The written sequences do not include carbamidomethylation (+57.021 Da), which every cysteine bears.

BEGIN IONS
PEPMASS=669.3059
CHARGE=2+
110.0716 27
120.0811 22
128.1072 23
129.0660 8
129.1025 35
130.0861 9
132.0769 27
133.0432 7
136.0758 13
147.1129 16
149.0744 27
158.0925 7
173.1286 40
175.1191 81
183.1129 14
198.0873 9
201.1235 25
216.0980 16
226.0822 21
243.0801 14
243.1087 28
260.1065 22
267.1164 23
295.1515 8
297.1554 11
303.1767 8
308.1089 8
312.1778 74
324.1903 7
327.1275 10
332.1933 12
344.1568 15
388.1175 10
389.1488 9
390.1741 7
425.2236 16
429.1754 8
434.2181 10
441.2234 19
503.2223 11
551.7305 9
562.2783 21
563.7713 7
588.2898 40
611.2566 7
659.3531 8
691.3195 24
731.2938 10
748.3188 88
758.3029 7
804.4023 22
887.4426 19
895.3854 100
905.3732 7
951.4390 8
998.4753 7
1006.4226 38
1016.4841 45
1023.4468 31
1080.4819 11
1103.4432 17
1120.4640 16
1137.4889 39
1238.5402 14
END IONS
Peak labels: y1 +R at 175.1191 | y2 +H at 312.1778 | y3 +E at 441.2234 | y4 +F at 588.2898 | y5 +C at 748.3188 | y6 +F at 895.3854 | y7 +Q at 1023.4468 | y8 +N at 1137.4889 | y9 +T at 1238.5402 | b2 +VT at 201.1235 | y1-NH3 at 158.0925 | y2-NH3 at 295.1515 | y5-NH3 at 731.2938 | y7-NH3 at 1006.4226 | y7-H2O^2+ at 503.2223 | y8-NH3 at 1120.4640 | y9-NH3^2+ at 611.2566 | b2-H2O at 183.1129 | b3-H2O at 297.1554 | a2 at 173.1286 | internal TN-H2O at 198.0873 | internal TN at 216.0980 | internal NQ at 243.1087 | internal FC at 308.1089 | internal TNQ at 344.1568 | internal NQF at 390.1741 | imm(H) at 110.0716 | imm(F) at 120.0811 | imm(C(cam)) at 133.0432
Best match: VTNQFCFEHR - 99%
Modified residues: only the fixed ones
Chemical formula: C58H84N18O17S
Share of listed intensity explained: 60%
Bonds covered: 9 of 9
Precursor neutral mass: 1336.597 Da

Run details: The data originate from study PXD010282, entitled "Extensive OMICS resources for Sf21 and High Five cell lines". Species in the dataset: Spodoptera frugiperda and Trichoplusia ni. The sample: strain: Sf21; material: cells; extract: tryptic peptides, high pH reversed-phase prefractionated; method: MaxQuant Andromeda peak list, HCD FTMS. Protein cleavage by trypsin. The peak lists were processed by MaxQuant, which moves fragments of known charge to their 1+ m/z.